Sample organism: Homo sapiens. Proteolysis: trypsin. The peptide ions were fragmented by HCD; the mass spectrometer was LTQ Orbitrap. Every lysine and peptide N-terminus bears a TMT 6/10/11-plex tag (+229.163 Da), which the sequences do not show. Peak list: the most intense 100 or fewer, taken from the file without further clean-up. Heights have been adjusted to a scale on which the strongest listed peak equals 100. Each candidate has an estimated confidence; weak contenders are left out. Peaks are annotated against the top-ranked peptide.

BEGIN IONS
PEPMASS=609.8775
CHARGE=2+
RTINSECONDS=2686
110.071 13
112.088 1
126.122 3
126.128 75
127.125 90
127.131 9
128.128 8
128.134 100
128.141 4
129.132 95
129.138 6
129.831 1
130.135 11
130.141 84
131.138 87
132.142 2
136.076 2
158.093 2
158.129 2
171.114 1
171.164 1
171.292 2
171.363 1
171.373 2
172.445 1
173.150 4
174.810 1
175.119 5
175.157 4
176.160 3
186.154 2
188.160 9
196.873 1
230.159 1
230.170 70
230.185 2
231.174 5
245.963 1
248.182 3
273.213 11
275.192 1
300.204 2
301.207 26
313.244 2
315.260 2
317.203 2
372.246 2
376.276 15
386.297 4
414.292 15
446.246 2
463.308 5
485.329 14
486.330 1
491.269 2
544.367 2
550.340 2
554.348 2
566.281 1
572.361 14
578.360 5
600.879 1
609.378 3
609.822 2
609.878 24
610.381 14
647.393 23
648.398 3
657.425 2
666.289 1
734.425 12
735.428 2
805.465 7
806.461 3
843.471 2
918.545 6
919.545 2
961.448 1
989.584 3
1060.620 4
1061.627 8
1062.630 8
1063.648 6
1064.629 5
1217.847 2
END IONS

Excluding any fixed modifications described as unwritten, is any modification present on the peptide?
No modifications to list.

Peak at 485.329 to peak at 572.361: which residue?
The distance between the peaks is 87.032, which fits the residue mass of serine (S), 87.032.

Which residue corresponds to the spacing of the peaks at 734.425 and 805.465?
The separation is 71.040, consistent with alanine (A) at residue mass 71.037.

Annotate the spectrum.
* 126.12 = reporter ion
* 126.13 = reporter ion
* 127.13 = reporter ion
* 127.13 = reporter ion
* 128.13 = reporter ion
* 128.13 = reporter ion
* 128.14 = reporter ion
* 129.13 = reporter ion
* 129.14 = reporter ion
* 130.14 = reporter ion
* 130.14 = reporter ion
* 131.14 = reporter ion
* 132.14 = reporter ion iso1
* 230.17 = cleaved tag
* 231.17 = cleaved tag iso1
* 273.21 = a(1)
* 301.21 = b(1)
* 376.28 = y(1)
* 386.30 = a(2)
* 414.29 = b(2)
* 463.31 = y(2)
* 485.33 = b(3)
* 486.33 = b(3) iso1
* 544.37 = a(4)
* 550.34 = y(3)
* 554.35 = b(4)-H2O
* 572.36 = b(4)
* 609.88 = precursor^2
* 610.38 = precursor^2 iso1
* 647.39 = y(4)
* 648.40 = y(4) iso1
* 734.43 = y(5)
* 735.43 = y(5) iso1
* 805.47 = y(6)
* 843.47 = b(7)
* 918.55 = y(7)
* 919.55 = y(7) iso1

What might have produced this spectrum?
ALASPSSK
Confidence: 99%

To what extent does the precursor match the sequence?
With a calculated m/z of 609.8765, the error comes to +1.6 ppm.

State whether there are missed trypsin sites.
It has none.

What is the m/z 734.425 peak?
The signal at m/z 734.425 is annotated y(5): the last 5 residues (SPSSK), charge 1+.